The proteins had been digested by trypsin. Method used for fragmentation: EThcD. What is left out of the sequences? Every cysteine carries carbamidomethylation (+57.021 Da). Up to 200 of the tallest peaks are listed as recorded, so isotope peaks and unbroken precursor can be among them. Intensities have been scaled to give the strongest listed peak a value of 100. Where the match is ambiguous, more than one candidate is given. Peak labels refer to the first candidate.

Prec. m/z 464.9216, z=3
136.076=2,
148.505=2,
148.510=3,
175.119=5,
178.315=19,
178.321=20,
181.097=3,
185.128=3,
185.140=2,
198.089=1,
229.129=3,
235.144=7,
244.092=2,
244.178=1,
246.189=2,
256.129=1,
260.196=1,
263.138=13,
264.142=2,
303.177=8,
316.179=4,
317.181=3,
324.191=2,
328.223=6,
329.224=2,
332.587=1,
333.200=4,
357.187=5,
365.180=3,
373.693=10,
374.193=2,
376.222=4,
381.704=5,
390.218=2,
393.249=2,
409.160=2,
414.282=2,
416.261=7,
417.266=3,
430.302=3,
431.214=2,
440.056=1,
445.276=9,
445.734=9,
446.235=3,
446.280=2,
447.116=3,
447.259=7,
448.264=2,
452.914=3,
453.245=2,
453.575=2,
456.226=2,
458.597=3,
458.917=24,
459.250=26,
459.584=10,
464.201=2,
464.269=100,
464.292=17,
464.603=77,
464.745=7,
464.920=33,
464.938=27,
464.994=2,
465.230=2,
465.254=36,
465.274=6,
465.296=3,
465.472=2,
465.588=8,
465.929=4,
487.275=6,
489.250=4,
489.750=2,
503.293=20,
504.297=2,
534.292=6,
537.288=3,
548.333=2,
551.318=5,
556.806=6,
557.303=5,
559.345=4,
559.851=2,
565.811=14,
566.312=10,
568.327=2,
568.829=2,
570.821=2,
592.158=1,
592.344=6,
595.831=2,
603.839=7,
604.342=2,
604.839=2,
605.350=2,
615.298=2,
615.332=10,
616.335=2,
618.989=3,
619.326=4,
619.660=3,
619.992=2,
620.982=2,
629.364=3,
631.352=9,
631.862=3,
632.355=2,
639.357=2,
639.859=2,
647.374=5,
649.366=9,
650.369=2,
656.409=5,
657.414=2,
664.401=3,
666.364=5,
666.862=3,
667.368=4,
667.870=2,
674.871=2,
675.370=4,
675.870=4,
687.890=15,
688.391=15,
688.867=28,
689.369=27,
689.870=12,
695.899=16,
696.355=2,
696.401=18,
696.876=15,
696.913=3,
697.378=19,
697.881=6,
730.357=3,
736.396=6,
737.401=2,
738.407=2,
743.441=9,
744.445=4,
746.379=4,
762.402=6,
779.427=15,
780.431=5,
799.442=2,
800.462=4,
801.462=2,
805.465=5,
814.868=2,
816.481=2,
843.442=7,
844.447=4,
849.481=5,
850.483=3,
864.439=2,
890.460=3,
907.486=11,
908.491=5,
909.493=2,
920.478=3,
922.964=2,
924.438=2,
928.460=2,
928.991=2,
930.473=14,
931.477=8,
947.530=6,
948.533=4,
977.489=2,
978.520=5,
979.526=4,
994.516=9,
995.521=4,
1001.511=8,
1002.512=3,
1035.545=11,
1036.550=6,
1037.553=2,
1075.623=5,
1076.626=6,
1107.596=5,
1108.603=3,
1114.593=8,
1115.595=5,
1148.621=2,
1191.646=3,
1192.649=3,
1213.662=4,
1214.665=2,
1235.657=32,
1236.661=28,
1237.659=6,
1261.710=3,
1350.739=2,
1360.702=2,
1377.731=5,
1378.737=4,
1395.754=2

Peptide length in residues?
12 amino acid residues.

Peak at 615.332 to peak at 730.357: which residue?
Measured gap 115.025 versus residue mass 115.027: a match to aspartate (D).

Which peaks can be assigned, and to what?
[(175.119, "y1 +R"), (303.177, "y2 +Q"), (416.261, "y3 +L"), (503.293, "y4 +S"), (631.352, "y5 +Q"), (316.179, "y5²⁺"), (746.379, "y6 +D"), (373.693, "y6²⁺"), (565.811, "y10²⁺"), (487.275, "z4"), (615.332, "z5 +Q"), (730.357, "z6 +D"), (843.442, "z7 +L"), (930.473, "z8 +S"), (1001.511, "z9 +A"), (1114.593, "z10 +L"), (1213.662, "z11 +V"), (263.138, "b2 +YV"), (376.222, "b3 +L"), (447.259, "b4 +A"), (534.292, "b5 +S"), (647.374, "b6 +L"), (762.402, "b7 +D"), (890.460, "b8 +Q"), (977.489, "b9 +S"), (181.097, "c1 +Y"), (393.249, "c3 +VL"), (551.318, "c5 +AS"), (664.401, "c6 +L"), (779.427, "c7 +D"), (907.486, "c8 +Q"), (994.516, "c9 +S"), (1107.596, "c10 +L"), (1235.657, "c11 +Q"), (365.180, "y6-NH3²⁺"), (556.806, "y10-H2O²⁺"), (844.447, "z7+H"), (931.477, "z8+H"), (1214.665, "z11+H"), (629.364, "b6-H2O"), (235.144, "a2"), (458.917, "parent-H2O³⁺"), (464.920, "parent³⁺"), (696.876, "parent²⁺"), (185.128, "internal-LA"), (244.092, "internal-DQ"), (136.076, "imm. Y"), (264.142, "b2 isotope"), (374.193, "y6²⁺ isotope"), (417.266, "y3 isotope"), (448.264, "b4 isotope"), (459.250, "parent-H2O³⁺ isotope"), (459.584, "parent-H2O³⁺ 2nd isotope"), (504.297, "y4 isotope"), (557.303, "y10-H2O²⁺ isotope"), (566.312, "y10²⁺ isotope"), (616.335, "z5 isotope"), (632.355, "y5 isotope"), (697.378, "parent²⁺ isotope"), (697.881, "parent²⁺ 2nd isotope"), (780.431, "c7 isotope"), (908.491, "c8 isotope"), (909.493, "c8 2nd isotope"), (995.521, "c9 isotope"), (1002.512, "z9 isotope"), (1108.603, "c10 isotope"), (1115.595, "z10 isotope"), (1236.661, "c11 isotope"), (1237.659, "c11 2nd isotope")]

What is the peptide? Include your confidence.
YVLASLDQSLQR
Estimated confidence: confident, 99%
Lower-ranked matches: none

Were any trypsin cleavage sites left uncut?
None present.

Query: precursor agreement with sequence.
Theory gives m/z 464.9209; the error is then +1.5 ppm.

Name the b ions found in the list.
b2, b3, b4, b5, b6, b7, b8 and b9.

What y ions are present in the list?
y1, y2, y3, y4, y5, y6 and y10.